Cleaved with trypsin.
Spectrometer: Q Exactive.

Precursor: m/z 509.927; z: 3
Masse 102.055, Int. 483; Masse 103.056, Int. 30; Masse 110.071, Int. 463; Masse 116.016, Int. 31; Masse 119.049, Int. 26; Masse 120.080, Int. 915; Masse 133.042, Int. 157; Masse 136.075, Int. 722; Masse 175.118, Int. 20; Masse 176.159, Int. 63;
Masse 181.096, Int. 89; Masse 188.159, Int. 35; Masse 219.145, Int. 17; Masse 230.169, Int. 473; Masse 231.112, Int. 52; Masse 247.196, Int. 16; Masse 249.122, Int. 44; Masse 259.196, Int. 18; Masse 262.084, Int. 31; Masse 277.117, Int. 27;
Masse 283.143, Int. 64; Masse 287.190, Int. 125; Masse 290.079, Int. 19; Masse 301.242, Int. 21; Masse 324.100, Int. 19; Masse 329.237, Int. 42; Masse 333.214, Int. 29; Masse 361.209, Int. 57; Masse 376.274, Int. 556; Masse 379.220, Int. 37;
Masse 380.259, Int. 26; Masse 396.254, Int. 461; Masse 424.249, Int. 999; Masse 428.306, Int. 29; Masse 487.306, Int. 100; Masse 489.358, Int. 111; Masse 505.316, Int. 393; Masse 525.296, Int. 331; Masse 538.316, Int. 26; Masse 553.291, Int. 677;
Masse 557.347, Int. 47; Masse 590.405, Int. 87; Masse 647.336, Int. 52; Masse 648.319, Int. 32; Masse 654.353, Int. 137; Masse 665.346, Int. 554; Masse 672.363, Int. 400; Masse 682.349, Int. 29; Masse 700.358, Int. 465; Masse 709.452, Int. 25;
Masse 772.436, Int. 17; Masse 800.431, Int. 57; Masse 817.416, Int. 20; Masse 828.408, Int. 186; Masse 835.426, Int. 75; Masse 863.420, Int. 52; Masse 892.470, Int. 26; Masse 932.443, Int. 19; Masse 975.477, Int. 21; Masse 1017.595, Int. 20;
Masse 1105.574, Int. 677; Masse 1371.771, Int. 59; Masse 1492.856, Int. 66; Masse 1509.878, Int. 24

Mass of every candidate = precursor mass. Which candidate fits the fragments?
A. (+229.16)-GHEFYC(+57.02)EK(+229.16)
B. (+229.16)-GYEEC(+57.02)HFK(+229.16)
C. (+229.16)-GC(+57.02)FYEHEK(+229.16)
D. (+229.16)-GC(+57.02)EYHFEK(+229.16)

A fits best.

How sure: almost certain, 99%
What each peak is: 424.249 [b2] | 120.080 [immonium F] | 136.075 [immonium Y] | 553.291 [b3] | 376.274 [y1] | 665.346 [y3] | 102.055 [immonium E] | 230.169 [intact tag] | 700.358 [b4] | 110.071 [immonium H] | 396.254 [a2] | 672.363 [a4] | 505.316 [y2] | 525.296 [a3] | 828.408 [y4] | 133.042 [immonium C(cam)] | 287.190 [b1] | 487.306 [y2-H2O] | 835.426 [a5] | 647.336 [y3-H2O] | 863.420 [b5] | 249.122 [int(EF-CO)] | 648.319 [y3-NH3] | 262.084 [int(C(+57.02)E-CO)] | 682.349 [b4-H2O] | 277.117 [int(EF)] | 975.477 [y5] | 324.100 [int(YC(+57.02))] | 290.079 [int(C(+57.02)E)] | 259.196 [a1]